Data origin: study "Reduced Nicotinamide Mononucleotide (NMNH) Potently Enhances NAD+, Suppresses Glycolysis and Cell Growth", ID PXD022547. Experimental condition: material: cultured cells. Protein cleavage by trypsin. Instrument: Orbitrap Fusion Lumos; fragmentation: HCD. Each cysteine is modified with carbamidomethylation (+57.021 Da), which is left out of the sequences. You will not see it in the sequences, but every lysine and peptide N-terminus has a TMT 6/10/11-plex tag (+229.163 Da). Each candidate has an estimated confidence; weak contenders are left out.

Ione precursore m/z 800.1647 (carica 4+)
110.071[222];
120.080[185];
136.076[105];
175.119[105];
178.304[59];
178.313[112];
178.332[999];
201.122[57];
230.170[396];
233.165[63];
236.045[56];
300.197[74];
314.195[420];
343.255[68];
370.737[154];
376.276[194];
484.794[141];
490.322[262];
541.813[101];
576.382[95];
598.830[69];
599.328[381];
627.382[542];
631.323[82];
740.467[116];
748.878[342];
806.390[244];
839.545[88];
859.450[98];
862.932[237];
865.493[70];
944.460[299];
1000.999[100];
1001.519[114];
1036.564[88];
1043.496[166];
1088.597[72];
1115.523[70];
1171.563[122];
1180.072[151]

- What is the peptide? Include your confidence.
    IFHIVENDLYIDFGGKFHCVCR 99%

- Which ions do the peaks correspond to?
  627.382 b3; 314.195 b3++; 230.170 intact tag; 599.328 b8++; 748.878 y10++; 944.460 y13++; 490.322 b2; 806.390 y11++; 862.932 y12++; 110.071 Imm-H; 120.080 Imm-F; 370.737 b4++; 1180.072 y17++; 484.794 b6++; 740.467 b4; 136.076 Imm-Y; 175.119 y1; 541.813 b7++; 1000.999 y14++; 343.255 b1

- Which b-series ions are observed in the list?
  b1, b2, b3, b4, b6, b7 and b8.

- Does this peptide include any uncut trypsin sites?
  Total missed: 1 (after K16).

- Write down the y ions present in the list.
  y1, y10, y11, y12, y13, y14 and y17.